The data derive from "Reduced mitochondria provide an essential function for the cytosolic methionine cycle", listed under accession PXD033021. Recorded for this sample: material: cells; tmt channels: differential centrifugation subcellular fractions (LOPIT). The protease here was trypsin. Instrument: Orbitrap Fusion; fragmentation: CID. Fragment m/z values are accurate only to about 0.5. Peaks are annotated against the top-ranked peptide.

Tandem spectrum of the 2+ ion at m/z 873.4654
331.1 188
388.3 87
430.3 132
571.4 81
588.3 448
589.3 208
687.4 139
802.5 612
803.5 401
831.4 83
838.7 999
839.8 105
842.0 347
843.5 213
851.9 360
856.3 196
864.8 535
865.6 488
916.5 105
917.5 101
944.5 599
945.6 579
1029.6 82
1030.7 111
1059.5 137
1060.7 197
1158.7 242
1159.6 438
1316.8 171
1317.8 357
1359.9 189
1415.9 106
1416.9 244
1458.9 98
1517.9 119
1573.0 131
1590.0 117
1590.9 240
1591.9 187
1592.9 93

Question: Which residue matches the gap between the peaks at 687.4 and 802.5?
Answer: The gap equals 115.1 and corresponds to aspartate (D), which has a residue mass of 115.0.

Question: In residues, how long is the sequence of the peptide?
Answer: Length: 14 residues.

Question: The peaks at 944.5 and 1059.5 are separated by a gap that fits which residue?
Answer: Taking the difference yields 115.0, in agreement with aspartate (D), residue mass 115.0.

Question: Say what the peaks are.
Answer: y3 (388.3) | y8 (944.5) | y9 (1059.5) | y12 (1316.8) | y13 (1415.9) | b1 (331.1) | b2 (430.3) | b5 (687.4) | b6 (802.5) | b7 (916.5) | b8 (1029.6) | y5 or b4 (588.3) | b9 or y10 (1158.7) | prec-H2O++ (864.8) | b6 isotope (803.5)

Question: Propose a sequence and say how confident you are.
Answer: (tmt)-TVGTVDNLEAEVNR [very high, 99%]

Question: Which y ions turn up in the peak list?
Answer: y3, y8, y9, y12 and y13.

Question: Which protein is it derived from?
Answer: glutamine--fructose-6-phosphate transaminase (isomerizing) (PAPYR_7216, A0ABQ8UDD4), residues 48 to 61.

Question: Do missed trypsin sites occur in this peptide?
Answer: Missed sites: 0.